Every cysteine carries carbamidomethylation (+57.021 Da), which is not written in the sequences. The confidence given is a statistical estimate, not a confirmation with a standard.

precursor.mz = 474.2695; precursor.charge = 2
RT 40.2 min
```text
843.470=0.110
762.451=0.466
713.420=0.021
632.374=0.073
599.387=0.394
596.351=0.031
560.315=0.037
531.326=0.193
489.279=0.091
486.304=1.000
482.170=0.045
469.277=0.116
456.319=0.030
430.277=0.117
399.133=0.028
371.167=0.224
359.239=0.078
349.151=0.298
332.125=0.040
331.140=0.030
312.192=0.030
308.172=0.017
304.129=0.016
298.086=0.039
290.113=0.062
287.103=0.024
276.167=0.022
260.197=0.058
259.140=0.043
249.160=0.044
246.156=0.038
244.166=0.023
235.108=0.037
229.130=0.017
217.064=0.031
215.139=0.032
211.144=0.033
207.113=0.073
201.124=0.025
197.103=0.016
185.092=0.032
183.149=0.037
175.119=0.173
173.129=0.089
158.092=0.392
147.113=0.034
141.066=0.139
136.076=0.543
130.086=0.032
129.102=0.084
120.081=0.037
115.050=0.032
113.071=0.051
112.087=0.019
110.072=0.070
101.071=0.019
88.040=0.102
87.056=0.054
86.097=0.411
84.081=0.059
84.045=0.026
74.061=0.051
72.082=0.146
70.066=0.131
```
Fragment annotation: 175.119 = y1 | 276.167 = y2 | 486.304 = y4 | 599.387 = y5 | 762.451 = y6 | 349.151 = b3 | 259.140 = y2-17 | 469.277 = y4-17 | 331.140 = b3-18 | 332.125 = b3-17 | 87.056 = a1 | 158.092 = a2 | 183.149 = int. IP-28 | 207.113 = int. AY-28 | 211.144 = int. IP | 215.139 = int. LT | 235.108 = int. AY | 312.192 = int. PLT | 70.066 = immonium P | 74.061 = immonium T | 86.097 = immonium L/I | 112.087 = immonium R-17 | 136.076 = immonium Y
Interpretation: NAYIPLTR
Posterior probability: 0.99
Modified residues: none | Theoretical neutral mass: 946.5236 Da | Mass error: +0.9 ppm | Matched intensity: 64% | Backbone bonds with an ion: 5 of 7 | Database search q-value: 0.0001 | Source protein: Transmembrane protein (A0A3Q0KSY7) | Species: Schistosoma mansoni | Precursor neutral mass: 946.524 Da | Stretches of unproven order: N1-A2, P5-L6

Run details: The sample originates from Schistosoma mansoni. Conditions of this sample: material: esophageal fragment; time: adult, 45 days after mouse infection. The proteins underwent trypsin digestion.